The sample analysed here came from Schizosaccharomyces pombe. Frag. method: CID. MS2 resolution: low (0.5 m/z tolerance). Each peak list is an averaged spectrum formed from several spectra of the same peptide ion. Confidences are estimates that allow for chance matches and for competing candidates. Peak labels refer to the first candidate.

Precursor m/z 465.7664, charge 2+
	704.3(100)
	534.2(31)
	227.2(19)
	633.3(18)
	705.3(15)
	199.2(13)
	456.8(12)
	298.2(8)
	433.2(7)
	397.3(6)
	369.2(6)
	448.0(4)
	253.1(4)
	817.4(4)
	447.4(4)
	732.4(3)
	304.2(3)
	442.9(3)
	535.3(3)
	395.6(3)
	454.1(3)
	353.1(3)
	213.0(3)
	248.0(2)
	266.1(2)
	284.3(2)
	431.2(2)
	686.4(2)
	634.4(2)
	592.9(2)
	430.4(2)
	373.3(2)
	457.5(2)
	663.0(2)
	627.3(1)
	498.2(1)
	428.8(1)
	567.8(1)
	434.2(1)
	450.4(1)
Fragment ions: {"304.2": "y(2)", "433.2": "y(3)", "534.2": "y(4)", "633.3": "y(5)", "704.3": "y(6)", "817.4": "y(7)", "227.2": "b(2)", "298.2": "b(3)", "397.3": "b(4)", "199.2": "a(2)", "456.8": "precursor-H2O²⁺", "434.2": "y(3) iso1", "535.3": "y(4) iso1", "634.4": "y(5) iso1", "705.3": "y(6) iso1"}
Suggested sequence: ILAVTEER
P(correct): 99%
Formula: C40H71N11O14 | Bond coverage: 6 of 7 | Protein: Eukaryotic translation initiation factor 3 subunit I (sum1, P79083)